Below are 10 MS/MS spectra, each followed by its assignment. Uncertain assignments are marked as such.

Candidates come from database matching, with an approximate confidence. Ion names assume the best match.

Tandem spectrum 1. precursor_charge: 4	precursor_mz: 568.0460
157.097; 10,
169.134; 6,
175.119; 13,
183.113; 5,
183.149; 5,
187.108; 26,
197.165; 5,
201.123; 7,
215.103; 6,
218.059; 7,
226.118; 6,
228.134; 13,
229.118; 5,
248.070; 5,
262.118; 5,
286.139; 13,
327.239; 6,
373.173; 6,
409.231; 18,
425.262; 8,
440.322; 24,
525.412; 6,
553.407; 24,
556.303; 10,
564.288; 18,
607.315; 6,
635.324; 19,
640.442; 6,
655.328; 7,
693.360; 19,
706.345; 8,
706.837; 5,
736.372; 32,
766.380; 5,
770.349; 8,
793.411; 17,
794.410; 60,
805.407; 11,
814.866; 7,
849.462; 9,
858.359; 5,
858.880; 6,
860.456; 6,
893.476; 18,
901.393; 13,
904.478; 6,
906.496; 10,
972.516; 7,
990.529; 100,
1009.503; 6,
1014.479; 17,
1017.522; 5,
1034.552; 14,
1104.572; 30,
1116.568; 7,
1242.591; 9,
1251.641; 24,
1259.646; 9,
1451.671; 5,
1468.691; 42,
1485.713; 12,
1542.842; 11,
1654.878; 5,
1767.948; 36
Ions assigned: 175.119 (y1+ +R), 425.262 (y3+ +HL), 556.303 (y4+ +M), 693.360 (y5+ +H), 794.410 (y6+ +T), 893.476 (y7+ +V), 990.529 (y8+ +P), 1104.572 (y9+ +N), 1251.641 (y10+ +F), 706.345 (y11++ +C[Carbamidomethyl]), 1468.691 (y12+ +G), 814.866 (y13++ +C[Carbamidomethyl]), 327.239 (b3+ +KVV), 440.322 (b4+ +L), 553.407 (b5+ +L), 640.442 (b6+ +S), 1017.522 (b9+ +C[Carbamidomethyl]GC[Carbamidomethyl]), 972.516 (y8-H2O+), 1451.671 (y12-NH3+), 525.412 (a5+), 183.113 (internal LS-H2O), 201.123 (internal LS), 218.059 (internal C[Carbamidomethyl]G), 248.070 (internal SC[Carbamidomethyl]), 262.118 (internal FN)
Candidates, best first:
  KVVLLSC[Carbamidomethyl]GC[Carbamidomethyl]FNPVTHMHLR at M+1: 99%
Bonds covered: 15 of 18 | Protein's organism: Nematostella vectensis

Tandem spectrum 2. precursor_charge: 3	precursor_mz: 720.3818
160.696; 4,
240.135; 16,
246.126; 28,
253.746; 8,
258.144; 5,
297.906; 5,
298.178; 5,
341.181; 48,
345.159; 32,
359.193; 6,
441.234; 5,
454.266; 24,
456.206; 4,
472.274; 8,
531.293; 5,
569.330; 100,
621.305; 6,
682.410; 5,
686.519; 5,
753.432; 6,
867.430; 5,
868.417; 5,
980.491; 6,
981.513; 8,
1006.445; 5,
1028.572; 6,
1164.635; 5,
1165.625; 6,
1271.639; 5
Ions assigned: 569.330 (y5+), 682.410 (y6+ +I), 1028.572 (y9+ +FQA), 258.144 (b2+ +[Carbamyl]-TL), 359.193 (b3+ +T), 472.274 (b4+ +L), 240.135 (b2-H2O+), 341.181 (b3-H2O+), 454.266 (b4-H2O+), 456.206 (internal PTDAA)
Candidates, best first:
  [Carbamyl]-TLTLFGPTDAAFQAIPPEVK: 40%

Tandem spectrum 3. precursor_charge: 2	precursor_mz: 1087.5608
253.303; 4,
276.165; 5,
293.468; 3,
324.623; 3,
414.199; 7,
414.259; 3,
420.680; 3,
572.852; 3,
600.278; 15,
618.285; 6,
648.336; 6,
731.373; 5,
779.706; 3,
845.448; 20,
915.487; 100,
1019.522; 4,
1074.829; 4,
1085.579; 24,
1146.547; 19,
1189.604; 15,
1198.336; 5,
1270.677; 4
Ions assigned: 276.165 (y2+ +TR), 648.336 (y6+), 915.487 (y9+ +PGI), 1085.579 (y11+ +GI), 618.285 (b5+), 731.373 (b6+ +L), 1146.547 (b10+), 414.199 (b4-H2O+), 600.278 (b5-H2O+)
Candidates, best first:
  [Carbamyl]-SLSTWLTEQGIPGISGIDTR: 40%

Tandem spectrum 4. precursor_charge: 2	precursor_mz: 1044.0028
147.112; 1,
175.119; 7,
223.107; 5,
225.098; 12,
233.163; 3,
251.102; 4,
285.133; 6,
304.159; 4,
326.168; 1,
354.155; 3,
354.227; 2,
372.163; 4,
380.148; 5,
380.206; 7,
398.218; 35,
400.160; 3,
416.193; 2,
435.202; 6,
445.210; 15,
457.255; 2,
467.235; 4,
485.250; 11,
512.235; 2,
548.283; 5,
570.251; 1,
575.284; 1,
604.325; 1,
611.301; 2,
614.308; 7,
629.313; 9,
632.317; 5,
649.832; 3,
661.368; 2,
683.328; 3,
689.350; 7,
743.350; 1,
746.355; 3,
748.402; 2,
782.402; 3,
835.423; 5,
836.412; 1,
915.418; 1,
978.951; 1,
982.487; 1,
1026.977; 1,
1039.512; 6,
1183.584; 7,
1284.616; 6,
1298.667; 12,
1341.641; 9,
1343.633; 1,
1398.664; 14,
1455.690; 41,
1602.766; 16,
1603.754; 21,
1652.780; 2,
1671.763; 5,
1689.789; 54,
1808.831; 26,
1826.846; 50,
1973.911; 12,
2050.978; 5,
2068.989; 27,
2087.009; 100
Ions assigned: 175.119 (y1+ +R), 304.159 (y2+ +E), 435.202 (y3+ +M), 548.283 (y4+ +L), 661.368 (y5+ +L), 748.402 (y6+ +S), 835.423 (y7+ +S), 982.487 (y8+ +F), 1039.512 (y9+ +G), 1183.584 (y11+ +GS), 1284.616 (y12+ +T), 1341.641 (y13+ +G), 1398.664 (y14+ +G), 1455.690 (y15+ +G), 1602.766 (y16+ +F), 1689.789 (y17+ +S), 1826.846 (y18+ +H), 1973.911 (y19+ +F), 398.218 (b3+ +IFH), 485.250 (b4+ +S), 632.317 (b5+ +F), 689.350 (b6+ +G), 746.355 (b7+ +G), 1652.780 (b17+), 1671.763 (y17-H2O+), 1808.831 (y18-H2O+), 978.951 (y19-NH3++), 380.206 (b3-H2O+), 467.235 (b4-H2O+), 614.308 (b5-H2O+), 233.163 (a2+), 457.255 (a4+), 604.325 (a5+), 225.098 (internal HS), 285.133 (internal FH), 354.155 (internal FHS-H2O), 372.163 (internal FHS)
Candidates, best first:
  IFHSFGGGTGSGFSSLLMER: 99%
Bonds covered: 18 of 19 | Cleavage: one end was not made by the enzyme

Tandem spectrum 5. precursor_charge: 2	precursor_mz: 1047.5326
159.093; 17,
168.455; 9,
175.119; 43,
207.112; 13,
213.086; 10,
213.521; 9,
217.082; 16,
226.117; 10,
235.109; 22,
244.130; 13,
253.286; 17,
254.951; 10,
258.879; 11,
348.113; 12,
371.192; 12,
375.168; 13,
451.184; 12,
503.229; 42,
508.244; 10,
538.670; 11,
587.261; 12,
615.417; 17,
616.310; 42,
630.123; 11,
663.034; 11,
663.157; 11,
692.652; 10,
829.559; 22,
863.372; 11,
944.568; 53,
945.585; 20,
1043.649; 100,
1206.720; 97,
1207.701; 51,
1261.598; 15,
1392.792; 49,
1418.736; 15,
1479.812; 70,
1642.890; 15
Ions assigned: 175.119 (y1+ +R), 615.417 (y5+), 829.559 (y7+ +TI), 1043.649 (y9+ +VD), 1206.720 (y10+ +Y), 1392.792 (y11+ +W), 1479.812 (y12+ +S), 1642.890 (y13+ +Y), 235.109 (b2+ +YA), 451.184 (b4+ +TD), 207.112 (a2+), 217.082 (internal TD), 159.093 (Imm-W)
Candidates, best first:
  YATDYSWYVDTILTLIR at M+1: 99%
Bonds covered: 9 of 16 | Protein's organism: Nematostella vectensis

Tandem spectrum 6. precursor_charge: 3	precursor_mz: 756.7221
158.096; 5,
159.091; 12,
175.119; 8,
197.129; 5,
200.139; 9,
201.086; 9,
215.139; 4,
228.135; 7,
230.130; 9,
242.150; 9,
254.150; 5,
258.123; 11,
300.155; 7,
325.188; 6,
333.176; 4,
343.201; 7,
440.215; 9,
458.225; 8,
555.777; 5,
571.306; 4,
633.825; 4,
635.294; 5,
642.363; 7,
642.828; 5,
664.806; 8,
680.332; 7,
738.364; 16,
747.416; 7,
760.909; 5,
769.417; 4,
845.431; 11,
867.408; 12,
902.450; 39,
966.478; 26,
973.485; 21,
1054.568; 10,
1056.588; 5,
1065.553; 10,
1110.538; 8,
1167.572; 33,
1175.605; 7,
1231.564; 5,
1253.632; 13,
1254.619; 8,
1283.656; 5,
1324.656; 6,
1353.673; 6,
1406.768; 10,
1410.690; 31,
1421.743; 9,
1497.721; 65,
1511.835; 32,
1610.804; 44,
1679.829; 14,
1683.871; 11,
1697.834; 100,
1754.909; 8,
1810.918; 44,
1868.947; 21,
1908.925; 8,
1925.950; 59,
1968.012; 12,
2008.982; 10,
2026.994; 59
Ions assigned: 175.119 (y1+ +R), 1175.605 (y10+), 1421.743 (y12+ +FV), 760.909 (y13++ +V), 1683.871 (y14+ +Y), 1754.909 (y15+ +A), 201.086 (b2+ +EA), 300.155 (b3+ +V)
Candidates, best first:
  EAVVN[Deamidated]AYVFVHQTLHQANAR: 45%

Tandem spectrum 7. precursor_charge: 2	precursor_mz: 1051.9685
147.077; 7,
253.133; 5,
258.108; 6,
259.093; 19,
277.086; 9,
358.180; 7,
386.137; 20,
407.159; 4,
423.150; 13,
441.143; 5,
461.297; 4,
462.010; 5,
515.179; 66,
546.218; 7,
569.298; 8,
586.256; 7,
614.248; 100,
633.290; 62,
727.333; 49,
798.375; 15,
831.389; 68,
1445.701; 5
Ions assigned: 147.077 (y1+ +Q), 423.150 (y3+ +M[Oxidation]E), 633.290 (y5+ +PI), 831.389 (y7+ +PT), 386.137 (b3+ +C[Pyro-carbamidomethyl]IE), 515.179 (b4+ +E), 614.248 (b5+ +V), 727.333 (b6+ +L), 798.375 (b7+ +A), 258.108 (y2-H2O+), 259.093 (y2-NH3+), 586.256 (a5+), 277.086 (internal M[Oxidation]E), 358.180 (internal PIM[Oxidation])
Candidates, best first:
  C[Pyro-carbamidomethyl]IEEVLADMDIPTPIM[Oxidation]EQ: 60%
  C[Pyro-carbamidomethyl]IEEVLADMDIPTP[Oxidation]IMEQ: 10%
The site of the modification is ambiguous.

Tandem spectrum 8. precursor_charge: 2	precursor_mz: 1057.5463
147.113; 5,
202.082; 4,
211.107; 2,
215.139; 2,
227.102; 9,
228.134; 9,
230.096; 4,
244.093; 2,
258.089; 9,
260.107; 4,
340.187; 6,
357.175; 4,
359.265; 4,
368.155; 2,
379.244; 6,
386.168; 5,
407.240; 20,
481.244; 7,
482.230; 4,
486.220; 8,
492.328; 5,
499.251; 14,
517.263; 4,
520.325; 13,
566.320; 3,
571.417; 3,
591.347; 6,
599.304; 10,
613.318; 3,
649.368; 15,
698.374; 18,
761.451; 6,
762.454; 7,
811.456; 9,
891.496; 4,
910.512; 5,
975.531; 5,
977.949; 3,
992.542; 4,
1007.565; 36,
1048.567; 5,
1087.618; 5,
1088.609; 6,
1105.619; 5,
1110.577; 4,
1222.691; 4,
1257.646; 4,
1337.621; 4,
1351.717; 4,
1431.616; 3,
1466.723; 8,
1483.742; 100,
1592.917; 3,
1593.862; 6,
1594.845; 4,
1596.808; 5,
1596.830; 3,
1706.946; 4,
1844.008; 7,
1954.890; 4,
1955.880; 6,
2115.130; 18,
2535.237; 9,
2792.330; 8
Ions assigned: 147.113 (y1+ +K), 591.347 (y5+), 761.451 (y7+ +AV), 1110.577 (y10+ +SFD), 1257.646 (y11+ +F), 1483.742 (y13+ +PE), 1596.830 (y14+ +L), 228.134 (b2+ +IN), 517.263 (b5+ +STT), 1466.723 (y13-NH3+), 211.107 (b2-NH3+), 499.251 (b5-H2O+), 613.318 (b6-NH3+), 340.187 (internal LPE), 762.454 (y7+ isotope)
Candidates, best first:
  INSTTLPEFSFDAVTTNKK at M+1: 90%
Bonds covered: 8 of 18 | Protein's organism: Nematostella vectensis

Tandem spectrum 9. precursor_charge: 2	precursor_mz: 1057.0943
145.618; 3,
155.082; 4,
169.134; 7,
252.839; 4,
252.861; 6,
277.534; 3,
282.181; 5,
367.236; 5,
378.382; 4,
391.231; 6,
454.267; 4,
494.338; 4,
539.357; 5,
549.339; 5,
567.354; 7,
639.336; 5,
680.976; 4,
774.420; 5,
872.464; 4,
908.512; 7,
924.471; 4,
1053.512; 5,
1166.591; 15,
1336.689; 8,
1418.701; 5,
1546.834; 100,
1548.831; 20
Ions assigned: 639.336 (y5+), 924.471 (y8+ +DAV), 1053.512 (y9+ +E), 1166.591 (y10+ +L), 1336.689 (y12+ +AV), 1546.834 (y14+ +PL), 567.354 (b6+), 549.339 (b6-H2O+), 539.357 (a6+), 155.082 (internal GP), 282.181 (internal PLA), 367.236 (internal LGPV), 494.338 (internal PLAVL)
Candidates, best first:
  LSLGPVPLAVLEDAVSEYIK: 90%
Bonds covered: 6 of 19 | Cleavage: one end was not made by the enzyme

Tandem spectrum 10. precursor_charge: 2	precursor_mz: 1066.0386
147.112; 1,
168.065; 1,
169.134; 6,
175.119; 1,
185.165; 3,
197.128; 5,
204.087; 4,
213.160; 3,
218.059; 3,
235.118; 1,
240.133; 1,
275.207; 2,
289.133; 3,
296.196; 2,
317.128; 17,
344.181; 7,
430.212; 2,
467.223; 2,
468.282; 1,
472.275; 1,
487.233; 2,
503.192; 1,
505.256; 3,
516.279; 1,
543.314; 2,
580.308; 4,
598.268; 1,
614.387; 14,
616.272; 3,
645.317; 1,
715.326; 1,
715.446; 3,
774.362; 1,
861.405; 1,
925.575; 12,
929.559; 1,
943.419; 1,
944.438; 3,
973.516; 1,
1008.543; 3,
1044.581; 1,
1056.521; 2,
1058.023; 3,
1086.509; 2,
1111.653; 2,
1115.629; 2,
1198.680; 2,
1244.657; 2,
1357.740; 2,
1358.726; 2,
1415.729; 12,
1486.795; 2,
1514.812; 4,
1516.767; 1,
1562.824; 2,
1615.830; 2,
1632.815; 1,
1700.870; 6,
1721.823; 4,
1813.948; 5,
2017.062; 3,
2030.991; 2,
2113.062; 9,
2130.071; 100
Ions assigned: 147.112 (y1+ +K), 275.207 (y2+ +K), 614.387 (y5+ +PIE), 925.575 (y8+ +PLT), 1111.653 (y9+ +W), 1198.680 (y10+ +S), 1358.726 (y11+ +C[Carbamidomethyl]), 1415.729 (y12+ +G), 1514.812 (y13+ +V), 1700.870 (y15+ +GE), 1813.948 (y16+ +I), 218.059 (b2+ +C[Carbamidomethyl]G), 317.128 (b3+ +V), 430.212 (b4+ +I), 487.233 (b5+ +G), 616.272 (b6+ +E), 598.268 (b6-H2O+), 289.133 (a3+), 1056.521 (prec-H2O++), 2130.071 (prec+), 468.282 (internal PIEK)
Candidates, best first:
  C[Carbamidomethyl]GVIGEVGC[Carbamidomethyl]SWPLTPIEKK at M+1: 99%
Bonds covered: 13 of 18 | Protein's organism: Nematostella vectensis

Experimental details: The biological source of the sample is Nematostella vectensis. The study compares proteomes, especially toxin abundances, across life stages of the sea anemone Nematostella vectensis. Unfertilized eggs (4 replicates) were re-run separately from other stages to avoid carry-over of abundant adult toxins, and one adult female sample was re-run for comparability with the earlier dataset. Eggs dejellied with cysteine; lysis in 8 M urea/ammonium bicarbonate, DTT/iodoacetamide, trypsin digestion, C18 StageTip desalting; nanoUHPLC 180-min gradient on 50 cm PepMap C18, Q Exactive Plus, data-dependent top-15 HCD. The proteins were cleaved with trypsin. Fragment peaks have been charge-reduced to 1+ wherever their charge could be determined.